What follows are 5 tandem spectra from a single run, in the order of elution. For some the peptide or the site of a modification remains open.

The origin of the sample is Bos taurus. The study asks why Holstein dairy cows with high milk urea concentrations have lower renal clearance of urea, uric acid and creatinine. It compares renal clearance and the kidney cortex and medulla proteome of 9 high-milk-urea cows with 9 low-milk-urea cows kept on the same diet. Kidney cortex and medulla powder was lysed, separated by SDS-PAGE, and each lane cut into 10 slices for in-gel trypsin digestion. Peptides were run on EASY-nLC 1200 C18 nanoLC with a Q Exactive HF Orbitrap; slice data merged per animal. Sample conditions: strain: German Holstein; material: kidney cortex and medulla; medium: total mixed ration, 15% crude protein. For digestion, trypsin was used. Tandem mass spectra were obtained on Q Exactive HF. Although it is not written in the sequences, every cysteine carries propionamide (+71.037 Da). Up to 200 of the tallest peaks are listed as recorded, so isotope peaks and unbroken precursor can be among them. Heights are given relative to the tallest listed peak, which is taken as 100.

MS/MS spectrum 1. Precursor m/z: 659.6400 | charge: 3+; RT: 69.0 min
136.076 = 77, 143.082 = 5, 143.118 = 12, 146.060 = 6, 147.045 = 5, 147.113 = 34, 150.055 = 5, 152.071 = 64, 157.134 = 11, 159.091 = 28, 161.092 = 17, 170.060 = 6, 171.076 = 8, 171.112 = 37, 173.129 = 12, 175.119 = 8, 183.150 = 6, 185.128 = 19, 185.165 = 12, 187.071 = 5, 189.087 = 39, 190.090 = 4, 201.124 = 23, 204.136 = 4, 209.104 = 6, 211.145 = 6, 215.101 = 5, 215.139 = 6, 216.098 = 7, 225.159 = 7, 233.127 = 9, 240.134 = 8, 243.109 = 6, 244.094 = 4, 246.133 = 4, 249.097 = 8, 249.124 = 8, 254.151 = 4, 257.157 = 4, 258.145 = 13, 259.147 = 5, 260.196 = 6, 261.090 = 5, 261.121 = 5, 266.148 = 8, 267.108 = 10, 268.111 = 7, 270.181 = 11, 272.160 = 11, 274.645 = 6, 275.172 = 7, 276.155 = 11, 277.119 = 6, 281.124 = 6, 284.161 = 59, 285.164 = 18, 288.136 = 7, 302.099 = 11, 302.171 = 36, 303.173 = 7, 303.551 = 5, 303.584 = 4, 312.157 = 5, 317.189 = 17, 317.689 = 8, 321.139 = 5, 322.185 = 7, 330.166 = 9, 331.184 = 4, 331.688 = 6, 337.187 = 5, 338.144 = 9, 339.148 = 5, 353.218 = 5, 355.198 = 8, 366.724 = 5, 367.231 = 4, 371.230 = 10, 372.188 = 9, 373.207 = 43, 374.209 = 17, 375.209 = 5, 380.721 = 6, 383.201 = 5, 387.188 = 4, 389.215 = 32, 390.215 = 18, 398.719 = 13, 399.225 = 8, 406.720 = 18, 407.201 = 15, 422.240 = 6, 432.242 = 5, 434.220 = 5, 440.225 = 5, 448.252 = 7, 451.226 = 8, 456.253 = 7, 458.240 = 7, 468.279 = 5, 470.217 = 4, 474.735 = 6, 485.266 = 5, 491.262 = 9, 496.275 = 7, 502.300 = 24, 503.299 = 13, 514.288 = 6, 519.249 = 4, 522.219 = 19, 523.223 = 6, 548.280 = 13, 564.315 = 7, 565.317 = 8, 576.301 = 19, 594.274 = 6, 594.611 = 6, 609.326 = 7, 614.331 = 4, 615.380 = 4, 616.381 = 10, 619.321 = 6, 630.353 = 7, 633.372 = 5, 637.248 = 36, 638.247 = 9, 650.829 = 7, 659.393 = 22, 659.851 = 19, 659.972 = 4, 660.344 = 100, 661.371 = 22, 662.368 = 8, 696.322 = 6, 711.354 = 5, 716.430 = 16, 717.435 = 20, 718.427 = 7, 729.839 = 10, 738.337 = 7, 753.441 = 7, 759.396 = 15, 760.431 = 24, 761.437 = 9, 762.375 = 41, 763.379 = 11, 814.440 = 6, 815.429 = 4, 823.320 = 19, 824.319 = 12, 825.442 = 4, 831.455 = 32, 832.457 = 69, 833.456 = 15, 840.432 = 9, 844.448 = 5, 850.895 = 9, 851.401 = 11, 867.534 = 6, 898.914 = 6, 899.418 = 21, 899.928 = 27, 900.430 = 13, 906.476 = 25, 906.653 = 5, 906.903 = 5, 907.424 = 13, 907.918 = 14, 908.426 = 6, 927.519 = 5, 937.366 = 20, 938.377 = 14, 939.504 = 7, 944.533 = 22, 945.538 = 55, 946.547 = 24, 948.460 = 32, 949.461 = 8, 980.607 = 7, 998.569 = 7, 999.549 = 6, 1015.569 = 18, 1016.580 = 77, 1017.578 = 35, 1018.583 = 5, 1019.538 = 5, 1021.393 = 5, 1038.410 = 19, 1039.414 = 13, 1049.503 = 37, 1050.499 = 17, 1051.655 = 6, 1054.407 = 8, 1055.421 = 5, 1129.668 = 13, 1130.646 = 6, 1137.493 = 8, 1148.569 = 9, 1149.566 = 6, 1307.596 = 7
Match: YP[Oxidation]IEHGIITNWDDMEK
Posterior probability: 70%
Annotated peaks: 147.113 is y1; 276.155 is y2; 407.201 is y3; 522.219 is y4; 637.248 is y5; 823.320 is y6; 937.366 is y7; 1038.410 is y8; 729.839 is y12 2+; 850.895 is y14 2+; 907.424 is y15 2+; 277.119 is b2; 519.249 is b4; 939.504 is b8; 258.145 is y2-H2O; 1021.393 is y8-NH3; 898.914 is y15-NH3 2+; 372.188 is b3-H2O; 906.903 is b15-H2O 2+; 249.124 is a2; 136.076 is imm Y; 159.091 is imm W; 259.147 is y2-H2O iso1; 523.223 is y4 iso1; 638.247 is y5 iso1; 824.319 is y6 iso1; 851.401 is y14 2+ iso1; 907.918 is y15 2+ iso1; 908.426 is y15 2+ iso2; 938.377 is y7 iso1; 1039.414 is y8 iso1

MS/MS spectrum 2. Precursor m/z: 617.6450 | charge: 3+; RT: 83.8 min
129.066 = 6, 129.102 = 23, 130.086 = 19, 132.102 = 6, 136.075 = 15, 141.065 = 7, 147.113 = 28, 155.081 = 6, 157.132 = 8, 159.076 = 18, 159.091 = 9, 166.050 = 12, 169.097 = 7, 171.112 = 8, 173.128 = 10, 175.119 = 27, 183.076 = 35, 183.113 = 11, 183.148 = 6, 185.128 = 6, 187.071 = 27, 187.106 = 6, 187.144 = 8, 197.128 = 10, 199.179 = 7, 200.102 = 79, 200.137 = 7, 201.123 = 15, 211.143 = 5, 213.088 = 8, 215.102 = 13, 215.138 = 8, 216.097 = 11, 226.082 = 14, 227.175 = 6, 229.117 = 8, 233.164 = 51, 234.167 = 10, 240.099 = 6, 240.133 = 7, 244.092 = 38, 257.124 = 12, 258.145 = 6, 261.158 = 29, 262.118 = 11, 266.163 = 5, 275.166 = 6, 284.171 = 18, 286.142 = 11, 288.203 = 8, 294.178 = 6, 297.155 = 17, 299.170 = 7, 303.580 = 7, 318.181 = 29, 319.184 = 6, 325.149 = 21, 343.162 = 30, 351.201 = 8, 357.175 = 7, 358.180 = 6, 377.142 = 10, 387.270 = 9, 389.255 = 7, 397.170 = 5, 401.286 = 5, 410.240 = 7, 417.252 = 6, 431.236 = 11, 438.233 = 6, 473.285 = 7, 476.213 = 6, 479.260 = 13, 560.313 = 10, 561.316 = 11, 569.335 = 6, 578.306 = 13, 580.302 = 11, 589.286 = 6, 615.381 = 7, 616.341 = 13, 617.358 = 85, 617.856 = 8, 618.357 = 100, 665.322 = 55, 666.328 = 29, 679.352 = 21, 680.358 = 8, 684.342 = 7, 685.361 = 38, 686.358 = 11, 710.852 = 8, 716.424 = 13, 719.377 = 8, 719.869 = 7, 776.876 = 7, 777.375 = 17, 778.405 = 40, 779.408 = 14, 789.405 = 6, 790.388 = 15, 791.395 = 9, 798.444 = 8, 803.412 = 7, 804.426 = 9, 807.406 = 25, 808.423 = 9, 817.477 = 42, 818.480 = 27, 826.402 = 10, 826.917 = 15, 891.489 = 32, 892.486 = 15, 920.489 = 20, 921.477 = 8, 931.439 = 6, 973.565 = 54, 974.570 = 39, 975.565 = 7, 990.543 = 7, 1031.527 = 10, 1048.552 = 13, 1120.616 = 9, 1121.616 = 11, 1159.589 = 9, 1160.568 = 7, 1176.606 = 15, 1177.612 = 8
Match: AQVDAW[Trp->Kynurenin]QQLQTFFHK
Posterior probability: 85%
Modifications: oxidation to kynurenine on W6
Calculated monoisotopic mass: 1849.9111 Da
Backbone bonds with an ion: 12 of 14
Annotated peaks: 147.113 is y1; 284.171 is y2; 431.236 is y3; 578.306 is y4; 679.352 is y5; 807.406 is y6; 920.489 is y7; 1048.552 is y8; 1176.606 is y9; 719.377 is y11 2+; 776.876 is y12 2+; 826.402 is y13 2+; 200.102 is b2; 299.170 is b3; 931.439 is b8; 129.102 is y1-H2O; 130.086 is y1-NH3; 789.405 is y6-H2O; 790.388 is y6-NH3; 1031.527 is y8-NH3; 1159.589 is y9-NH3; 580.302 is y9-NH3 2+; 710.852 is y11-NH3 2+; 183.076 is b2-NH3; 397.170 is b4-NH3; 343.162 is internal QVD; 377.142 is internal DAW[Trp->Kynurenin]; 476.213 is internal VDAW[Trp->Kynurenin]; 159.091 is imm W; 680.358 is y5 iso1; 791.395 is y6-NH3 iso1; 1177.612 is y9 iso1

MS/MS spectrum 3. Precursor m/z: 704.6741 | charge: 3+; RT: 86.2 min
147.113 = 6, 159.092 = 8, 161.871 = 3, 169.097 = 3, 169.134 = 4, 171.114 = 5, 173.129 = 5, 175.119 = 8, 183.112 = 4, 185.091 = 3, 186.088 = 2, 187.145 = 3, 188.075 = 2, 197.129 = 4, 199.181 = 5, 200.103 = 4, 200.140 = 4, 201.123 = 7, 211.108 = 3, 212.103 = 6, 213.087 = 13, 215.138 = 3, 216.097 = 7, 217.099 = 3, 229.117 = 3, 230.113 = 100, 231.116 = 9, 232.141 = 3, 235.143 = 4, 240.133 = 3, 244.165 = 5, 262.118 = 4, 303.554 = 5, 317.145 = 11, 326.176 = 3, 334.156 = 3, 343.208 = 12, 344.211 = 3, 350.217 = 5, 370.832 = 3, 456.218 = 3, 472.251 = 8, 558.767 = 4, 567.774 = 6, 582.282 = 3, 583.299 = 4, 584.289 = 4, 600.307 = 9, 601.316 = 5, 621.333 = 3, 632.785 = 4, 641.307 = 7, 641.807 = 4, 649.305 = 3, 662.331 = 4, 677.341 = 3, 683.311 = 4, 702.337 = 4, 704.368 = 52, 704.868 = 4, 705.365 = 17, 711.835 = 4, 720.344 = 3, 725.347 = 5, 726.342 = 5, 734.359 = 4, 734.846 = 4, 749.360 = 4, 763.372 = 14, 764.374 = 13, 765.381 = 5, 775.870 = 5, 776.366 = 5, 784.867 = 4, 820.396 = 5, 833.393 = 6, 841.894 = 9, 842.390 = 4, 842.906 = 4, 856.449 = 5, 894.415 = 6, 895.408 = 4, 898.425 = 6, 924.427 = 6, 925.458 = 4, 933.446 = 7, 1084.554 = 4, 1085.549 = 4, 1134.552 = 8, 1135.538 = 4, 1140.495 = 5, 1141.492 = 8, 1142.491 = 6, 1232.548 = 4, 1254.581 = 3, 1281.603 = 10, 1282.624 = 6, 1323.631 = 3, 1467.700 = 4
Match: FNGGGHINHSIFWTNLSPN
Posterior probability: 90%
Modifications: none
Calculated monoisotopic mass: 2110.9973 Da
Backbone bonds with an ion: 9 of 18
Termini: one end was not made by the enzyme
Annotated peaks: 230.113 is y2; 317.145 is y3; 262.118 is b2; 683.311 is b7; 1134.552 is b11; 567.774 is b11 2+; 1281.603 is b12; 641.307 is b12 2+; 1467.700 is b13; 734.359 is b13 2+; 784.867 is b14 2+; 841.894 is b15 2+; 898.425 is b16 2+; 212.103 is y2-H2O; 213.087 is y2-NH3; 763.372 is y13-NH3 2+; 558.767 is b11-H2O 2+; 632.785 is b12-NH3 2+; 725.347 is b13-H2O 2+; 775.870 is b14-H2O 2+; 833.393 is b15-NH3 2+; 933.446 is b17-NH3 2+; 173.129 is internal SI-CO; 183.112 is internal SI-H2O; 185.091 is internal SP; 201.123 is internal SI; 216.097 is internal TN; 334.156 is internal FW; 159.092 is imm W; 217.099 is internal TN iso1; 231.116 is y2 iso1; 641.807 is b12 2+ iso1; 776.366 is b14-H2O 2+ iso1; 842.390 is b15 2+ iso1

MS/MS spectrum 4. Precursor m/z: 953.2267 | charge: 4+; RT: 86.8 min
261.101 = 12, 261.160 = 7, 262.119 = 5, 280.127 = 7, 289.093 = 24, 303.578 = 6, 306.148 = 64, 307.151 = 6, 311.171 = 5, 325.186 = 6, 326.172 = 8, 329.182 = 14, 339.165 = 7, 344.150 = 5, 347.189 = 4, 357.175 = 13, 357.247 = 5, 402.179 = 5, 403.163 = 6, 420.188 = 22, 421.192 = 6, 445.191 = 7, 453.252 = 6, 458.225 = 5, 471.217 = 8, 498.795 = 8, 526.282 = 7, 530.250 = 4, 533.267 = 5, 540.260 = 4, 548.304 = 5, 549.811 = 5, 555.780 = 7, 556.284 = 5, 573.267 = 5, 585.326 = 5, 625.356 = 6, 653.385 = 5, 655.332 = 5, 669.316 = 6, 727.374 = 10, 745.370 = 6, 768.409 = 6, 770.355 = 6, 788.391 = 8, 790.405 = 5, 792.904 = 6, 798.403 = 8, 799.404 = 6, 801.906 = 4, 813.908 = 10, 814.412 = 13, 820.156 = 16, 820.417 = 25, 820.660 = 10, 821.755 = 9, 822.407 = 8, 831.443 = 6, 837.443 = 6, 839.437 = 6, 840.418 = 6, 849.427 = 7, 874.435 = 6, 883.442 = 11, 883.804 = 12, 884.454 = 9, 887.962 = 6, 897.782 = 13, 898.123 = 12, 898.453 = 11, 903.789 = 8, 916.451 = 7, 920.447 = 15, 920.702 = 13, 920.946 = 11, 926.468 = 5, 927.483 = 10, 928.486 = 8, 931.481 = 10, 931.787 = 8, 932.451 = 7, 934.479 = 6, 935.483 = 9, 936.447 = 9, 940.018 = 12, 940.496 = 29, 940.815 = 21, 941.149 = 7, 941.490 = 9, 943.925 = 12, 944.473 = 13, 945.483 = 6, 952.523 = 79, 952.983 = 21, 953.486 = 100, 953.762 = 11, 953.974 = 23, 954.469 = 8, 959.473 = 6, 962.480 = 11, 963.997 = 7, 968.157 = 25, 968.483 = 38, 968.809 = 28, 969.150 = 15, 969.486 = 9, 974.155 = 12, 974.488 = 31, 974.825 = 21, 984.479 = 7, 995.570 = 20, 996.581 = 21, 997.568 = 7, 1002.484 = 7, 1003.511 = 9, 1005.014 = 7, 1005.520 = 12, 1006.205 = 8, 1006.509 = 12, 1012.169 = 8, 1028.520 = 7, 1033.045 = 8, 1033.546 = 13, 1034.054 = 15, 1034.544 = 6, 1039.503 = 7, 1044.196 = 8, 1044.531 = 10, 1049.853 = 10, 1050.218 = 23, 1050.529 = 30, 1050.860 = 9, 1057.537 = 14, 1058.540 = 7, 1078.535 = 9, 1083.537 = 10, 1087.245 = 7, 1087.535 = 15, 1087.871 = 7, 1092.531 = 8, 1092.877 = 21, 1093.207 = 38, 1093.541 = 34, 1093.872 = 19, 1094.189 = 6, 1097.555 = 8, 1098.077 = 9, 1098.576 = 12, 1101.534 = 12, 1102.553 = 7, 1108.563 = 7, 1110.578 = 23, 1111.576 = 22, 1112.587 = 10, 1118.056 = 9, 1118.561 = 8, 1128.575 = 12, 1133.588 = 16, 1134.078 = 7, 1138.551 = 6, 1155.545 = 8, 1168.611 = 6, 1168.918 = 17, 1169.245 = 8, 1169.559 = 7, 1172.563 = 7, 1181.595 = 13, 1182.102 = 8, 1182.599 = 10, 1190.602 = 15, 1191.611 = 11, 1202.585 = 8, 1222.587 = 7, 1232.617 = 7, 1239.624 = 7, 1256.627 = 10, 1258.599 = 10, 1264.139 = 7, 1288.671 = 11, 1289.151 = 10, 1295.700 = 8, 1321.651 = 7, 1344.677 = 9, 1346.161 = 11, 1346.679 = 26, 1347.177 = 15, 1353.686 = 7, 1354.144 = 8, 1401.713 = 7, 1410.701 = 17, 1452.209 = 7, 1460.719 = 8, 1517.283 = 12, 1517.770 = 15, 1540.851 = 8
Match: TIDDLEEKLAQAKEENVGLHQTLDQTLNELNCI via the M+1 peak
Posterior probability: 60%
Other candidates: TIDDLEEKLAQAKEENVGLHQTLDQTLN[Deamidated]ELNCI, 15%; TIDDLEEKLAQAKEEN[Deamidated]VGLHQTLDQTLNELNCI, 10%
Deamidation and a 13C precursor both add about 1 Da.
Annotated peaks for the leading candidate: 306.148 is y2; 420.188 is y3; 533.267 is y4; 1346.679 is y11; 445.191 is b4; 944.473 is b8; 1057.537 is b9; 1128.575 is b10; 1256.627 is b11; 792.904 is b14 2+; 963.997 is b17 2+; 745.370 is b20 3+; 1181.595 is b21 2+; 821.755 is b22 3+; 1288.671 is b23 2+; 1346.161 is b24 2+; 897.782 is b24 3+; 1460.719 is b26 2+; 974.155 is b26 3+; 1517.283 is b27 2+; 1049.853 is b28 3+; 1092.877 is b29 3+; 402.179 is y3-H2O; 403.163 is y3-NH3; 1101.534 is y9-NH3; 1039.503 is y18-H2O 2+; 1232.617 is y21-H2O 2+; 540.260 is b5-H2O; 669.316 is b6-H2O; 1110.578 is b10-H2O; 555.780 is b10-H2O 2+; 1239.624 is b11-NH3; 655.332 is b12-H2O 2+; 1108.563 is b20-H2O 2+; 1401.713 is b25-NH3 2+; 1452.209 is b26-NH3 2+; 311.171 is internal AKE-H2O; 329.182 is internal AKE; 357.175 is internal LDQ; 458.225 is internal AKEE; 471.217 is internal NELN; 307.151 is y2 iso1; 421.192 is y3 iso1; 556.284 is b10-H2O 2+ iso1; 898.123 is b24 3+ iso1; 898.453 is b24 3+ iso2; 945.483 is b8 iso1; 974.488 is b26 3+ iso1; 974.825 is b26 3+ iso2; 1058.540 is b9 iso1; 1093.207 is b29 3+ iso1; 1093.541 is b29 3+ iso2; 1093.872 is b29 3+ iso3; 1111.576 is b10-H2O iso1; 1112.587 is b10-H2O iso2; 1182.102 is b21 2+ iso1; 1182.599 is b21 2+ iso2

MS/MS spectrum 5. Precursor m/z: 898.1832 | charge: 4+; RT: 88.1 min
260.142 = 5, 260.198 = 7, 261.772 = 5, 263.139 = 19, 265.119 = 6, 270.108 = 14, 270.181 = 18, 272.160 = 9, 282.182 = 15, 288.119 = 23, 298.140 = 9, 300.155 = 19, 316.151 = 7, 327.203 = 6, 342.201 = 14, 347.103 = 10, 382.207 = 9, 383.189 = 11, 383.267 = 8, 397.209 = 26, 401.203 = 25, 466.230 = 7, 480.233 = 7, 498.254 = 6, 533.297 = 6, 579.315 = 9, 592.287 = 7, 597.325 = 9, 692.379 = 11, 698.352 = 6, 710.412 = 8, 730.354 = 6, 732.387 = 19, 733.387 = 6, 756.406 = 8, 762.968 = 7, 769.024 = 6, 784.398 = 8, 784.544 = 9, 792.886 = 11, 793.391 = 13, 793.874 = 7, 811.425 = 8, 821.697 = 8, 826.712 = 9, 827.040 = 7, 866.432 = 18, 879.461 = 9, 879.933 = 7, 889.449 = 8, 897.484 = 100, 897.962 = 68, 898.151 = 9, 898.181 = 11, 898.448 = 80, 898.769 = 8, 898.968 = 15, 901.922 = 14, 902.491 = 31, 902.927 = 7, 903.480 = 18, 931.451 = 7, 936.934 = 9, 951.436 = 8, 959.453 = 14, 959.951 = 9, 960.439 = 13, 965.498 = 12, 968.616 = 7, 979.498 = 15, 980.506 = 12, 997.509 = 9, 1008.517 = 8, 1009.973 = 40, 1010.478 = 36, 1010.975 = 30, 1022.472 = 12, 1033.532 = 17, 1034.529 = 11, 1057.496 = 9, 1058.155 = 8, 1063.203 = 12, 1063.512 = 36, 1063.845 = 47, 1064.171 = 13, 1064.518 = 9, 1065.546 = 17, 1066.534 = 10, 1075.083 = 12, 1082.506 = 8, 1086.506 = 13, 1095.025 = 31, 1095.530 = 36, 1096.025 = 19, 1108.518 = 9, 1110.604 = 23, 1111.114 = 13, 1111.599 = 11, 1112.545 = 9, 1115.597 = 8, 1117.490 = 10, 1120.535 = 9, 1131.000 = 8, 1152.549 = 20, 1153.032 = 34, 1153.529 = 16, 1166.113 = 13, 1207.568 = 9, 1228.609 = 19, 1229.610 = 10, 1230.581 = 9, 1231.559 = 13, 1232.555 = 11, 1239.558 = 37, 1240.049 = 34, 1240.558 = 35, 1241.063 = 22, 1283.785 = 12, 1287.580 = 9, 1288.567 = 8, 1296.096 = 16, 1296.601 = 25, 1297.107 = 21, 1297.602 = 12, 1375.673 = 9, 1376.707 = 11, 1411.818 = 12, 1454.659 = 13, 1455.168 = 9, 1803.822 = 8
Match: IGETPLADSILCDGLTDAFHNYHMGITAENVAK via the M+2 peak
Posterior probability: 99%
Modifications: only the fixed ones
Calculated monoisotopic mass: 3586.7072 Da
Backbone bonds with an ion: 14 of 32
Annotated peaks: 732.387 is y7; 902.491 is y9; 1033.532 is y10; 792.886 is y14 2+; 901.922 is y16 2+; 959.453 is y17 2+; 1009.973 is y18 2+; 1095.025 is y20 2+; 730.354 is y20 3+; 1152.549 is y21 2+; 1239.558 is y22 2+; 826.712 is y22 3+; 1296.096 is y23 2+; 300.155 is b3; 401.203 is b4; 498.254 is b5; 997.509 is b10; 1110.604 is b11; 1057.496 is y19-H2O 2+; 1086.506 is y20-NH3 2+; 1287.580 is y23-NH3 2+; 383.189 is b4-H2O; 979.498 is b10-H2O; 272.160 is a3; 270.108 is internal GET-H2O; 282.182 is internal PLA; 288.119 is internal GET; 298.140 is internal DSI-H2O; 316.151 is internal DSI; 347.103 is internal CDG; 397.209 is internal PLAD; 597.325 is internal PLADSI; 733.387 is y7 iso1; 793.391 is y14 2+ iso1; 827.040 is y22 3+ iso1; 959.951 is y17 2+ iso1; 980.506 is b10-H2O iso1; 1010.478 is y18 2+ iso1; 1010.975 is y18 2+ iso2; 1034.529 is y10 iso1; 1095.530 is y20 2+ iso1; 1096.025 is y20 2+ iso2; 1111.599 is b11 iso1; 1240.049 is y22 2+ iso1; 1240.558 is y22 2+ iso2; 1241.063 is y22 2+ iso3; 1296.601 is y23 2+ iso1; 1297.107 is y23 2+ iso2; 1297.602 is y23 2+ iso3